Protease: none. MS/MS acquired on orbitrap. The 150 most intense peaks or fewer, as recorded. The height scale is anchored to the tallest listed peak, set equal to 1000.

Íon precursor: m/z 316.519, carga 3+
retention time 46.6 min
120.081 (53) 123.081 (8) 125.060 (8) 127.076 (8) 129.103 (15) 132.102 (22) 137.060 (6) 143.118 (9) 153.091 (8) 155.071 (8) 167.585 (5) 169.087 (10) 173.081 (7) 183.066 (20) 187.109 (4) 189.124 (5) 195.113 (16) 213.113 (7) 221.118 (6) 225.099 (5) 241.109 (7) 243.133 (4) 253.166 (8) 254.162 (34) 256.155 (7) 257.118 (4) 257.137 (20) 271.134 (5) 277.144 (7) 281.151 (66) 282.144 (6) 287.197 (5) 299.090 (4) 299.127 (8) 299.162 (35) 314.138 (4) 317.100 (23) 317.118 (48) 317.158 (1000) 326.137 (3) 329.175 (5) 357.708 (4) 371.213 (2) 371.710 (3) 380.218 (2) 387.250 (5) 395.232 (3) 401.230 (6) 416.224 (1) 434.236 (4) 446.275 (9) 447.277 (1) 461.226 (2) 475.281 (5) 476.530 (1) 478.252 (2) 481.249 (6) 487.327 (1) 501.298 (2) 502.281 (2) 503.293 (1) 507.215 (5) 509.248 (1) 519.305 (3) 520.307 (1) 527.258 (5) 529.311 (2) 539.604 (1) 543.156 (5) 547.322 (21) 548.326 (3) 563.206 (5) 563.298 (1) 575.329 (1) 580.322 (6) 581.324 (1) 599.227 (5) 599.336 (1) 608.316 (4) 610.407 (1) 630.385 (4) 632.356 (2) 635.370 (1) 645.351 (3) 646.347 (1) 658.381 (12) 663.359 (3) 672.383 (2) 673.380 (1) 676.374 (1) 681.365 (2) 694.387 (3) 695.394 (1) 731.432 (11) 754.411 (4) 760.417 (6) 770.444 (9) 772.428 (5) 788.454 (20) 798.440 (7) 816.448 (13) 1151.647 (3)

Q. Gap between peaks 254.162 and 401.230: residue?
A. That is a gap of 147.068, so it matches phenylalanine (F) (residue mass 147.068).

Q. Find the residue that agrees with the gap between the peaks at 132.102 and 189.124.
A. Here the gap is 57.022, a match for glycine (G) with its residue mass of 57.021.

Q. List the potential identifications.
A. RPFTRTGL
Estimated probability: 99%
Also possible: nothing close

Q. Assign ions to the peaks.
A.
F immonium: 120.08
y1: 132.10
y2: 189.12
b2: 254.16
b6-H2O++: 371.21
b6++: 380.22
b3: 401.23
internal TRTG: 416.22
y4: 446.28
y4 M+1: 447.28
b4: 502.28
y5-H2O: 529.31
y5: 547.32
y5 M+1: 548.33
a5: 630.39
b5: 658.38
y6-H2O: 676.37
y6: 694.39
y6 M+1: 695.39
a7: 788.45
b7-H2O: 798.44
b7: 816.45

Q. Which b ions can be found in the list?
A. b2, b3, b4, b5, b6 and b7.